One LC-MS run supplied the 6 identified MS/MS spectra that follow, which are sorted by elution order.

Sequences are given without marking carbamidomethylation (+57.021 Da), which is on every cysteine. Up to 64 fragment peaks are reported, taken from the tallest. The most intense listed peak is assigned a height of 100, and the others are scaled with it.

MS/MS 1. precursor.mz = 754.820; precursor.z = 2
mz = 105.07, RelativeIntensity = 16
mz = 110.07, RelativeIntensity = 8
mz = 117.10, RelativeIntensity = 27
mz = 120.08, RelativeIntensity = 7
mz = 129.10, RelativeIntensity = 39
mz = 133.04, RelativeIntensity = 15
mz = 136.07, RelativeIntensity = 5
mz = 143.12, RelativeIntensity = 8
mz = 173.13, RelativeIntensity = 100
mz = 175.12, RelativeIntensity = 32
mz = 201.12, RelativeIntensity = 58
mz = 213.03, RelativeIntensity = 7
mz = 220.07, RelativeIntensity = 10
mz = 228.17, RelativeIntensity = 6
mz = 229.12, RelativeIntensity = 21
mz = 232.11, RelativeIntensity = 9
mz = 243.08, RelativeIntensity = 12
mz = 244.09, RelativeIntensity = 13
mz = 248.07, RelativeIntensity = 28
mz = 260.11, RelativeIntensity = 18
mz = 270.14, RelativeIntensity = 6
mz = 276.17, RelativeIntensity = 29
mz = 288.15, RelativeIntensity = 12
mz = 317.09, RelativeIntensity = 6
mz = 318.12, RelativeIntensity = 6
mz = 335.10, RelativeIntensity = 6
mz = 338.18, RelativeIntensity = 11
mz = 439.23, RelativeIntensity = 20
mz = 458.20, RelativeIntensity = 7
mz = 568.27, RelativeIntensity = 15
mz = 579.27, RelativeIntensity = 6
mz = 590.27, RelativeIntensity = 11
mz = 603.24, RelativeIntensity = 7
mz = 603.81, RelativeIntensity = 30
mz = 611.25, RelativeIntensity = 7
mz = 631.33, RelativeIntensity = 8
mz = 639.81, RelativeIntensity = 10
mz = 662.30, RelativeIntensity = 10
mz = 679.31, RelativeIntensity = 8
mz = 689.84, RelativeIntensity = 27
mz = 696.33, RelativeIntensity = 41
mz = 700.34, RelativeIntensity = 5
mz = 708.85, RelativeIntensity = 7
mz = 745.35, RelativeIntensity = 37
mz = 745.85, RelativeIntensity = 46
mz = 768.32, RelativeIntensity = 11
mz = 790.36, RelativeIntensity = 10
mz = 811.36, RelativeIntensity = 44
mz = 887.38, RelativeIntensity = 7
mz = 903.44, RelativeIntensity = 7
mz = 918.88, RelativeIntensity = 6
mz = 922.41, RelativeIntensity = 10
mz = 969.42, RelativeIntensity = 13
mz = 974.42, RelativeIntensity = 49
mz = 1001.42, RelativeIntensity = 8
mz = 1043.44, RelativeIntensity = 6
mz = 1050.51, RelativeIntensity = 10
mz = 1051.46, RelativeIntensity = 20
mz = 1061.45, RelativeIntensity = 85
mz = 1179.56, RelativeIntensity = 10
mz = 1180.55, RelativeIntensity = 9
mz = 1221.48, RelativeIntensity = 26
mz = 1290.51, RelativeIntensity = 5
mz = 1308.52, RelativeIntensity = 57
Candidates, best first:
* SLSCSYDQETYR - 0.99
Peaks accounted for:
imm C(cam) 133.04
imm Y 136.07
a2+ 173.13
y1+ 175.12
b2+ 201.12
SC-CO internal 220.07
DQ internal 244.09
SC internal 248.07
b3-H2O+ 270.14
b3+ 288.15
SCS-H2O internal 317.09
SCS internal 335.10
y2+ 338.18
y3+ 439.23
y4+ 568.27
y9++ 611.25
y5-NH3+ 679.31
y5+ 696.33
y6+ 811.36
y7+ 974.42
y8-H2O+ 1043.44
y8+ 1061.45
y9+ 1221.48
y10-H2O+ 1290.51
y10+ 1308.52

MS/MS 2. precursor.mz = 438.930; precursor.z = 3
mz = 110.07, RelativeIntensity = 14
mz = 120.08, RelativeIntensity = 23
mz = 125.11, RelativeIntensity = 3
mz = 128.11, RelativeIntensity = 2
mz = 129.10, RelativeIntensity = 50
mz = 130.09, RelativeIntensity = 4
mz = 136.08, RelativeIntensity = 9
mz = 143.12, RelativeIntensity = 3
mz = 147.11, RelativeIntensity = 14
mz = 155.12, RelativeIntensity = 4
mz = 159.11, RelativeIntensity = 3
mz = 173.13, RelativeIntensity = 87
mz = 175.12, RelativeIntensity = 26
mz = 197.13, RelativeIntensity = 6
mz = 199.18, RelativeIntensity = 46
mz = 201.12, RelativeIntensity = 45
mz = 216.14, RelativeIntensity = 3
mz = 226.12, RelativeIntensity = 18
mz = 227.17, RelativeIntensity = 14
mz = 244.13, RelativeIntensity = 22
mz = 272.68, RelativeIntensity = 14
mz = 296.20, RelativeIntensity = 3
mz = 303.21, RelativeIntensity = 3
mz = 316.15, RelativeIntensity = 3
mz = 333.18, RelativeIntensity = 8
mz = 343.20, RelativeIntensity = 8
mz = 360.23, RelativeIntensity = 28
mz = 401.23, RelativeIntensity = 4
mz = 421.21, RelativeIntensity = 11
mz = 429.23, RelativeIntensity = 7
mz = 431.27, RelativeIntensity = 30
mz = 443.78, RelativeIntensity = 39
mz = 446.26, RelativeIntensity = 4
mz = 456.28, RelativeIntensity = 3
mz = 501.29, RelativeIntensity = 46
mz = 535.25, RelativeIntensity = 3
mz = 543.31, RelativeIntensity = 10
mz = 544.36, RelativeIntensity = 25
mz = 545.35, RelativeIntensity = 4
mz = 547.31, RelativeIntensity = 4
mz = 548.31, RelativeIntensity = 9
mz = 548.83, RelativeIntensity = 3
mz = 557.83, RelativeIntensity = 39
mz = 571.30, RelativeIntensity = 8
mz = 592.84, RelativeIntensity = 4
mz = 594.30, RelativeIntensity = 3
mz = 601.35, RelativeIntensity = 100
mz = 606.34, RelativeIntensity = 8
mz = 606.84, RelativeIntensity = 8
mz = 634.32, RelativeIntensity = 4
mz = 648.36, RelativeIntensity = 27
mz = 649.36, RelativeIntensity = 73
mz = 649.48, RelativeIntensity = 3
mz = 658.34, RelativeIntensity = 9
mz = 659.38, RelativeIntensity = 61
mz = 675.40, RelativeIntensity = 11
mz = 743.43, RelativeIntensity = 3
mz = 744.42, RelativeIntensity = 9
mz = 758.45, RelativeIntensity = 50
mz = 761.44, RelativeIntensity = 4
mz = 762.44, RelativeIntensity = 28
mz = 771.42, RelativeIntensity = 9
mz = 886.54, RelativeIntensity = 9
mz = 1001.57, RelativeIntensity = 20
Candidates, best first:
* LSIDKVDLAGKR - 0.99
Peaks accounted for:
a2+ 173.13
y1+ 175.12
b2+ 201.12
y4++ 216.14
DK internal 244.13
y5++ 272.68
b3-H2O+ 296.20
y2+ 303.21
SID internal 316.15
DKV internal 343.20
y3+ 360.23
y11+++ 401.23
b4+ 429.23
y4+ 431.27
y8++ 443.78
IDKV internal 456.28
y9++ 501.29
y5+ 544.36
y10-H2O++ 548.83
y10++ 557.83
y11++ 601.35
y6+ 659.38
a7+ 743.43
y7+ 758.45
b7+ 771.42
y8+ 886.54
y9+ 1001.57
Further peaks fit a co-eluting peptide: ILTTLGEK/2 at m/z 437.76, with y1+ 147.11, b2+ 227.17, y3+ 333.18, y4+ 446.26, y5+ 547.31, y6+ 648.36, y7+ 761.44

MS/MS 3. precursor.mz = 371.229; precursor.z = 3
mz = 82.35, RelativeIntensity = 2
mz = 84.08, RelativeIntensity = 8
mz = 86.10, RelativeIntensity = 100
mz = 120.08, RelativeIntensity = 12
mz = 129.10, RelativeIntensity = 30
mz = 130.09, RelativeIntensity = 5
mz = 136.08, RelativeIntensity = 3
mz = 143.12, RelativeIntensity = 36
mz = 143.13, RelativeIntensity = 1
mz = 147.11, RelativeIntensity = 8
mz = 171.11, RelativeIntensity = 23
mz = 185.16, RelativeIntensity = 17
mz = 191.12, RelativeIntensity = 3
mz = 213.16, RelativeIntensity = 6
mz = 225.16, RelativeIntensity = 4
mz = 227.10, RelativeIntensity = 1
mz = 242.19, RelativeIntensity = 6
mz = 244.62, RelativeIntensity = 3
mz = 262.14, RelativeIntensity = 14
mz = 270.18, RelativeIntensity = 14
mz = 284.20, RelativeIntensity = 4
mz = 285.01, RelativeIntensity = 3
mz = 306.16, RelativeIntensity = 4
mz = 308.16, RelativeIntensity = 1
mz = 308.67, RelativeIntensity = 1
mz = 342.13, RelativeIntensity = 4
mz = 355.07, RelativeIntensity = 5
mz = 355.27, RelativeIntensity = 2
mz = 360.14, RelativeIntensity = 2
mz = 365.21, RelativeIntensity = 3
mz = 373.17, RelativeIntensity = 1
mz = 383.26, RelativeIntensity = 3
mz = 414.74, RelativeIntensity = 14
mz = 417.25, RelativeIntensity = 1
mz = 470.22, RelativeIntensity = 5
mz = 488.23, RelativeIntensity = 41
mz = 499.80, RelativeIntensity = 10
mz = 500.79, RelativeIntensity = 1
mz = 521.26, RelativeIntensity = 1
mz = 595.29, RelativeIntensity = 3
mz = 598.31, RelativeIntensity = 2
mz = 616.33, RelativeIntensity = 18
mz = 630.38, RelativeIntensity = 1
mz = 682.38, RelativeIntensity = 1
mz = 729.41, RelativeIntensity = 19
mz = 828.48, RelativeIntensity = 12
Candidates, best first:
* LGIVLKPEDK - 0.99
Peaks accounted for:
imm K-NH3 84.08
imm L/I 86.10
y1-H2O+ 129.10
y1-NH3+ 130.09
a2+ 143.12
y1+ 147.11
b2+ 171.11
IV-CO internal 185.16
IV internal 213.16
PE internal 227.10
LK internal 242.19
y4++ 244.62
y2+ 262.14
GIV internal 270.18
b3+ 284.20
y5++ 308.67
PED internal 342.13
a4+ 355.27
y6++ 365.21
y3-H2O+ 373.17
b4+ 383.26
y7++ 414.74
y4-H2O+ 470.22
y4+ 488.23
y9++ 499.80
y5-H2O+ 598.31
y5+ 616.33
y6+ 729.41
y7+ 828.48

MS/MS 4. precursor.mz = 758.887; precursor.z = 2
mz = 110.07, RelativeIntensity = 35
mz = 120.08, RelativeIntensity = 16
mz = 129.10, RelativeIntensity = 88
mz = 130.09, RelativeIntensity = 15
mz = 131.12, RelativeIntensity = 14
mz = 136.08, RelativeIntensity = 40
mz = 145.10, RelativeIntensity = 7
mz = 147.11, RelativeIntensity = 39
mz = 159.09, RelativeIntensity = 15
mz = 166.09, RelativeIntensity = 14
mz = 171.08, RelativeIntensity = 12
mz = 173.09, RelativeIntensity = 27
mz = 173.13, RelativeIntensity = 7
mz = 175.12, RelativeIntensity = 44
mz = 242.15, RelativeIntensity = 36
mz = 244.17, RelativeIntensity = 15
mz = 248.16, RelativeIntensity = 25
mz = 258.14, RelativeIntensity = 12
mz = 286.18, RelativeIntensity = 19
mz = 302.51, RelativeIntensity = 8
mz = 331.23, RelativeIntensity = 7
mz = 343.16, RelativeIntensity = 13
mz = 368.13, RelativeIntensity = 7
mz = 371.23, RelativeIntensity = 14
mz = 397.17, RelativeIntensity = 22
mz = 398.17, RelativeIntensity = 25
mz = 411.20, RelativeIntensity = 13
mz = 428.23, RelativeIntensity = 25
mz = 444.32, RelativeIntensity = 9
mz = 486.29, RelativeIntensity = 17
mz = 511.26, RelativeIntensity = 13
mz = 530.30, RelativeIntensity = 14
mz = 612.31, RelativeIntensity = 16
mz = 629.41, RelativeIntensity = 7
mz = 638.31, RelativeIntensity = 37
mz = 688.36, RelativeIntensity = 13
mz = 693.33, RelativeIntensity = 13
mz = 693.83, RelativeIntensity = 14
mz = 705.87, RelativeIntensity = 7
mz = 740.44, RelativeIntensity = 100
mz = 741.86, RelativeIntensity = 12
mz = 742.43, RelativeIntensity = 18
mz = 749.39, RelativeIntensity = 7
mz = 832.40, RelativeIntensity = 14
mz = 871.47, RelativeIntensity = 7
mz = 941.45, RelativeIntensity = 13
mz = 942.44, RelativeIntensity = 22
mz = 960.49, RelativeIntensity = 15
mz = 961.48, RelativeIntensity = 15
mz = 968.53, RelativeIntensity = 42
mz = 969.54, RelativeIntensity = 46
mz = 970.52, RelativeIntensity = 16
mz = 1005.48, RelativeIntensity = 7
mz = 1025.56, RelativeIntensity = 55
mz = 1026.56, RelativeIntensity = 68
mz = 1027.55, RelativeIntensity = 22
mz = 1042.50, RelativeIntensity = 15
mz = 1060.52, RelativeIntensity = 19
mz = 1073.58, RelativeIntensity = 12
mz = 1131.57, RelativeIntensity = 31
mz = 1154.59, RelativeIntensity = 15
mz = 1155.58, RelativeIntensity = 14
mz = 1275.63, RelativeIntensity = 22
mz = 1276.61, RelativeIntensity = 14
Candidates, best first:
* LQWEKDVAEAAEK - 0.90
Peaks accounted for:
y1-H2O+ 129.10
y1-NH3+ 130.09
y1+ 147.11
imm W 159.09
b2+ 242.15
y2-H2O+ 258.14
AEAA internal 343.16
b3-NH3+ 411.20
b3+ 428.23
b11-H2O++ 612.31
y11++ 638.31
y12-H2O++ 693.33
y12-NH3++ 693.83
y8+ 832.40
y9+ 960.49
y11+ 1275.63

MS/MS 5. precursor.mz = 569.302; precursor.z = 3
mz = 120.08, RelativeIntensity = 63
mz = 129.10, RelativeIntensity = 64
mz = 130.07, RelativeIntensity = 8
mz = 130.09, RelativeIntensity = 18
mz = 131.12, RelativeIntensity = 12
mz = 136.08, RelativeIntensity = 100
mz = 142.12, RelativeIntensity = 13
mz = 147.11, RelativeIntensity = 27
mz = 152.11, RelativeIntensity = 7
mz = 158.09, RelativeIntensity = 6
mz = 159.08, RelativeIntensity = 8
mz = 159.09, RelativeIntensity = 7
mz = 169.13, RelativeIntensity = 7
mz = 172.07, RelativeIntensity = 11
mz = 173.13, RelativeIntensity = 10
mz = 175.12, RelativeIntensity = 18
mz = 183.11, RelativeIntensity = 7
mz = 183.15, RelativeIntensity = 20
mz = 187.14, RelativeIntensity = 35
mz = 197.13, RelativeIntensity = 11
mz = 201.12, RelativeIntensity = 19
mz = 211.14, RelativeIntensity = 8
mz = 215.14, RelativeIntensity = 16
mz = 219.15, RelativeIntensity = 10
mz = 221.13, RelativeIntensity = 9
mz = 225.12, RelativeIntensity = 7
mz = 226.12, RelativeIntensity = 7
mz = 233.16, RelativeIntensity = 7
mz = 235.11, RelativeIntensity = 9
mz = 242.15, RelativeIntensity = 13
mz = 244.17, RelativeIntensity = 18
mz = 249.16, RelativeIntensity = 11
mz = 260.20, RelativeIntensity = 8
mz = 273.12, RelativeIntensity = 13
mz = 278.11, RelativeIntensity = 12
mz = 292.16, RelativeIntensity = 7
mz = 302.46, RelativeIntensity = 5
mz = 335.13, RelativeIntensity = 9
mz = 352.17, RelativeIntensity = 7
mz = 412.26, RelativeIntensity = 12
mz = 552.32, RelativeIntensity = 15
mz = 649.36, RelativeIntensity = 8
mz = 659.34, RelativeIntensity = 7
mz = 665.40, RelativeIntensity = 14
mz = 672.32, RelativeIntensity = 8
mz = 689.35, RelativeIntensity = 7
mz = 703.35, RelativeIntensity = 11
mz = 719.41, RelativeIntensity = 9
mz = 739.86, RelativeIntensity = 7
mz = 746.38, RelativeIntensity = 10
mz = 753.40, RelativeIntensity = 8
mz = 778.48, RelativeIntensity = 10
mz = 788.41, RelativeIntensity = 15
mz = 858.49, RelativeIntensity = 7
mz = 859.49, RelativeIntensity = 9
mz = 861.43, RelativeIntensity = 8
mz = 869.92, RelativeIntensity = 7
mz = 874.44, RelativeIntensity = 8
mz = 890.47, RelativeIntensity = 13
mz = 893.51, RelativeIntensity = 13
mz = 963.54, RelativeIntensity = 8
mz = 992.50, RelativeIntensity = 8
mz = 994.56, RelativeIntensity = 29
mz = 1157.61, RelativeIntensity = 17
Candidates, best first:
* LTGNYYTDILNYKK - 0.90
Peaks accounted for:
y1-H2O+ 129.10
y1-NH3+ 130.09
imm Y 136.08
y1+ 147.11
a2+ 187.14
b2-H2O+ 197.13
b2+ 215.14
a3+ 244.17
TGN internal 273.12
GNY internal 335.13
y4+ 552.32
y5+ 665.40
y12++ 746.38
y6+ 778.48
y7+ 893.51
y8+ 994.56
y9+ 1157.61

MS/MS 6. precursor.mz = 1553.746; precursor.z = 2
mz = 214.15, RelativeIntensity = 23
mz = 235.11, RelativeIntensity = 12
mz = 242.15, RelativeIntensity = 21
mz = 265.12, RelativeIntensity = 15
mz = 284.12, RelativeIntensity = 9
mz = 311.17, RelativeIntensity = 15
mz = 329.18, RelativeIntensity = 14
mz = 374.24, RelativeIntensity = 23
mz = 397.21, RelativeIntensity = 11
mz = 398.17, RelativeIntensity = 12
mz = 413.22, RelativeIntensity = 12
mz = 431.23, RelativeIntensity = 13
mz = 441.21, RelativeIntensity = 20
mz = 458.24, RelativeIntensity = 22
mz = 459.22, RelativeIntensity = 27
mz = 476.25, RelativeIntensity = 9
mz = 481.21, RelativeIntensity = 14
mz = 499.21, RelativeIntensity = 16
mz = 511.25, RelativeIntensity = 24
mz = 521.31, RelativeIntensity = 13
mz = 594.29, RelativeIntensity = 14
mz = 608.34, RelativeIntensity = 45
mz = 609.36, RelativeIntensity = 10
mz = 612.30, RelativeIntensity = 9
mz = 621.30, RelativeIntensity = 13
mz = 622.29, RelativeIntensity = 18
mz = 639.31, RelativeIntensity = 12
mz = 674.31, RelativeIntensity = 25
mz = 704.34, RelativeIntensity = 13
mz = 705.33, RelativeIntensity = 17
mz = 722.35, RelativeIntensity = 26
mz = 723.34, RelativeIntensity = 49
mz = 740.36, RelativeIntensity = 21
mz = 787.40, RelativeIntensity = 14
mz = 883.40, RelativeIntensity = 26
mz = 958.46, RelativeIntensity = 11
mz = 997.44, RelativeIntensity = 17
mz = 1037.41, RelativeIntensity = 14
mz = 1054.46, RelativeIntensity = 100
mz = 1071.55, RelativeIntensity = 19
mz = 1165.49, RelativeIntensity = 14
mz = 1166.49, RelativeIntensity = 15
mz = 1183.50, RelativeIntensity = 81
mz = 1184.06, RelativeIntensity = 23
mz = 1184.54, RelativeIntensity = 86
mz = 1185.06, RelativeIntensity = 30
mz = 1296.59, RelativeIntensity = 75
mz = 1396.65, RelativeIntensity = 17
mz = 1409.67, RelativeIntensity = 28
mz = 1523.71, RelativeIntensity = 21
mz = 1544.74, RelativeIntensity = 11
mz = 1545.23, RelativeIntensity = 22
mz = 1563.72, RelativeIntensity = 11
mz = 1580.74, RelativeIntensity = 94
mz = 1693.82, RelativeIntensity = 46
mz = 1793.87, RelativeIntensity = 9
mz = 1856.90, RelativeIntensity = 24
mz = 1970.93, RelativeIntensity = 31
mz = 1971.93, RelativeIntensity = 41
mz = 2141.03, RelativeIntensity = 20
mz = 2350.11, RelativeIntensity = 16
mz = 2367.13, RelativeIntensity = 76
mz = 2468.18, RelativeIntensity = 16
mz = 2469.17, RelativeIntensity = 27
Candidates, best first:
* QISFYTPEGLNYLGNIIEGNCDSFNIK - 0.99
Peaks accounted for:
a2+ 214.15
SF internal 235.11
b2+ 242.15
YT internal 265.12
PEG internal 284.12
b3-H2O+ 311.17
b3+ 329.18
y3+ 374.24
PEGL internal 397.21
SFY internal 398.17
b4-H2O+ 458.24
b4-NH3+ 459.22
b4+ 476.25
SFYT internal 499.21
ISFY internal 511.25
y4+ 521.31
y5+ 608.34
b5-H2O+ 621.30
b5-NH3+ 622.29
b5+ 639.31
PEGLNY internal 674.31
b6-H2O+ 722.35
b6+ 740.36
y7+ 883.40
y8+ 997.44
y9+ 1054.46
y10-H2O+ 1165.49
y10-H2O+ iso1 1166.49
y10+ 1183.50
y21++ 1184.06
y11+ 1296.59
b12-NH3+ 1396.65
y12+ 1409.67
y13+ 1523.71
precursor-H2O++ 1544.74
precursor-NH3++ 1545.23
y14-NH3+ 1563.72
y14+ 1580.74
y15+ 1693.82
b16-NH3+ 1793.87
y17+ 1970.93
y17+ iso1 1971.93
y19+ 2141.03
y21-NH3+ 2350.11
y21+ 2367.13
y22+ 2468.18
y22+ iso1 2469.17

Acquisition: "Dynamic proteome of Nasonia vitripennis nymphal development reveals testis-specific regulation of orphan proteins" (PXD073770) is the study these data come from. The origin of the sample is Nasonia vitripennis. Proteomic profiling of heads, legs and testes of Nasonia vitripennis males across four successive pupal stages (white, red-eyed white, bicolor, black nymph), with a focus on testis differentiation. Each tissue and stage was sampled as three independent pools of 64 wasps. Tissues crushed in liquid nitrogen, lysed in PBS with 0.1% SDS and protease inhibitors; 15 µg short-run SDS-PAGE, single band in-gel reduced, alkylated, trypsin-digested; label-free nanoLC-MS/MS on Q Exactive HF. The proteins had been digested by trypsin. Mass spectrometer: Q Exactive HF.